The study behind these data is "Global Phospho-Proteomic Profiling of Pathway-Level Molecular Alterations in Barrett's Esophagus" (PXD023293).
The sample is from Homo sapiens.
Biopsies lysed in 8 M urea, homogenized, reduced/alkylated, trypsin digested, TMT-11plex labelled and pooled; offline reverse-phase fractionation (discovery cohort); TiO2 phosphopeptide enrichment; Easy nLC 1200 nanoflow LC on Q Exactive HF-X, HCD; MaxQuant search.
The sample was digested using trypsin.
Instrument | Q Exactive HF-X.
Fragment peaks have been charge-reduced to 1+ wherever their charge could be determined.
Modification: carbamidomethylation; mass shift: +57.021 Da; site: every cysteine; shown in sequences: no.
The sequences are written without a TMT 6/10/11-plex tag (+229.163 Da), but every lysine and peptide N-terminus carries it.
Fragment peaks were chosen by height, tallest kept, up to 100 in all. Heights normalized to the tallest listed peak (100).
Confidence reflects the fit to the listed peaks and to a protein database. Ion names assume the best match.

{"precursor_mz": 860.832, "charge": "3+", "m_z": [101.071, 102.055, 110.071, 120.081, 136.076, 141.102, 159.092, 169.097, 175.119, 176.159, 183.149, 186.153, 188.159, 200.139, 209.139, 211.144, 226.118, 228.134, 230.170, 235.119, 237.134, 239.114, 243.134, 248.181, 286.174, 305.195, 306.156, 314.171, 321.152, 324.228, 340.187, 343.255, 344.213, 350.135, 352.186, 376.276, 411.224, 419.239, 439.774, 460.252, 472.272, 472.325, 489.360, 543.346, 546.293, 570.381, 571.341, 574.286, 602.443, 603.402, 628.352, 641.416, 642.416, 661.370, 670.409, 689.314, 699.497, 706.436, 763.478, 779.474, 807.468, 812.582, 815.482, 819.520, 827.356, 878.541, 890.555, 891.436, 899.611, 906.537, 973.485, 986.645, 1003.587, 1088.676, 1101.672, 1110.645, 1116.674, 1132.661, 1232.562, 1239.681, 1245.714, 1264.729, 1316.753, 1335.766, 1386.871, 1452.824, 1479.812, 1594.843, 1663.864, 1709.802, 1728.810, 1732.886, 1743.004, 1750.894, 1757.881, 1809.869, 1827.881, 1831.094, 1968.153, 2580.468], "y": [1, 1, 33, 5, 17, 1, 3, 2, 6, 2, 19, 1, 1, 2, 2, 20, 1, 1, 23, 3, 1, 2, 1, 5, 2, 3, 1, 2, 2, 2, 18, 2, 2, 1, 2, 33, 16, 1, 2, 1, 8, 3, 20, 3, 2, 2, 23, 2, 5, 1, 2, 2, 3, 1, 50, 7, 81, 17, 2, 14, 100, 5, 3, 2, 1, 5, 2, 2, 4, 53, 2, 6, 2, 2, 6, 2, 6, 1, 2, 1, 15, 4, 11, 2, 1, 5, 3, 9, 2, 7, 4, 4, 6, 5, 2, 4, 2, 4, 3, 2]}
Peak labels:
y1	376.28
y2	489.36
y3	602.44
y4	699.50
y5	812.58
y6	899.61
y7	986.65
y8	1101.67
y9	1264.73
y10	1335.77
b1	344.21
b2	472.27
b3	571.34
b4	670.41
b5	807.47
b6	906.54
b7	1003.59
b8	1116.67
b9	1245.71
b10	1316.75
b11	1479.81
b12	1594.84
b13-H2O	1663.86
b14-H2O	1750.89
a3	543.35
a4	642.42
a5	779.47
a6	878.54
a8	1088.68
prec	2580.47
int. PL-CO	183.15
int. QV-CO	200.14
int. VH-CO	209.14
int. PL	211.14
int. QV	228.13
int. VH	237.13
int. LE	243.13
int. LEA	314.17
int. LPL	324.23
int. PLE	340.19
int. AYD	350.14
int. PLEA	411.22
int. PLEAY	574.29
int. PLEAYD	689.31
imm Q	101.07
imm E	102.06
imm H	110.07
imm Y	136.08
intact tag	230.17
Likeliest peptide: NQVVHVPLEAYDSSLPLIK (confident, 99%)
Calculated monoisotopic mass: 2579.4729 Da; Share of listed intensity explained: 82%; Backbone bonds with an ion: 18 of 18; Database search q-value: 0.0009; Source protein: Serine/threonine-protein kinase MRCK beta (CDC42BPB, Q9Y5S2); Position in protein: 1223-1241; Taxon: Homo sapiens; Precursor neutral mass: 2579.474 Da; Order not fixed by the main ion series: none